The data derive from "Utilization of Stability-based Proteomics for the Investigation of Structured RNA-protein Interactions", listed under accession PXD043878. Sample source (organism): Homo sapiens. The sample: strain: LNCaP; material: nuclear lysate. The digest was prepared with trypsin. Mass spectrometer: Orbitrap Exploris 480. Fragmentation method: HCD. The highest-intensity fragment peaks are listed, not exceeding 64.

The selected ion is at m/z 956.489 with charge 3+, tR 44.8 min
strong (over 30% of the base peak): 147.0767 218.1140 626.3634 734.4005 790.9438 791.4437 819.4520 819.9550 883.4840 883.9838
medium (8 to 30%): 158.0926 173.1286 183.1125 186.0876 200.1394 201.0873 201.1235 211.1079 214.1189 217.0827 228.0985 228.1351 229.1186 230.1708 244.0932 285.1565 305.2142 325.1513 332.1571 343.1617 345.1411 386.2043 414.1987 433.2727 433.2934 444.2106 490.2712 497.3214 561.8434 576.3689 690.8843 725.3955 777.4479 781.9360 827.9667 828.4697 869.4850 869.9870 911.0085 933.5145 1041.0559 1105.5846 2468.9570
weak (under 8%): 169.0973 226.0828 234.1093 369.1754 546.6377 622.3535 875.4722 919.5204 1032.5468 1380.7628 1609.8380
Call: [+304.2071]-QK[+304.2071]QEEESLGQVTDQVEVNAQ (prob. 0.90)
Chemical formula: C108[13C]14H201N29[15N]4O45
Monoisotopic mass: 2866.4805 Da
Explained intensity: 80%
Backbone bonds with an ion: 14 of 19
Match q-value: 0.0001
From protein: Caldesmon (CALD1, Q05682)
Neutral mass: 2866.445 Da
Residues whose order the peaks leave open: V11-D13, Q14-V17
Marked peaks:
y1 +Q: 147.0767
y2 +A: 218.1140
y3 +N: 332.1571
b1 +[+304.2071]-Q: 433.2727
b2^2 +K[+304.2071]: 433.2934
b3^2 +Q: 497.3214
b4^2 +E: 561.8434
b5^2 +E: 626.3634
b6 +E: 1380.7628
b6^2: 690.8843
b7^2 +S: 734.4005
b8^2 +L: 790.9438
b9^2 +G: 819.4520
b10^2 +Q: 883.4840
b13^2 +VTD: 1041.0559
y2-NH3: 201.0873
y4-NH3: 414.1987
b7-H2O^2: 725.3955
b8-H2O^2: 781.9360
b13-NH3^2: 1032.5468
internal GQ-CO: 158.0926
internal SL-CO: 173.1286
internal SL-H2O: 183.1125
internal GQ: 186.0876
internal QV-CO: 200.1394
internal SL: 201.1235
internal VE-H2O: 211.1079
internal VN: 214.1189
internal ES: 217.0827
internal QV: 228.1351
internal VE: 229.1186
internal DQ: 244.0932
internal GQV: 285.1565
internal DQV: 343.1617
internal TDQ: 345.1411
internal SLGQ: 386.2043
internal QVTD: 444.2106
tag ion: 305.2142
b8^2 M+1: 791.4437
b9^2 M+1: 819.9550
b10^2 M+1: 883.9838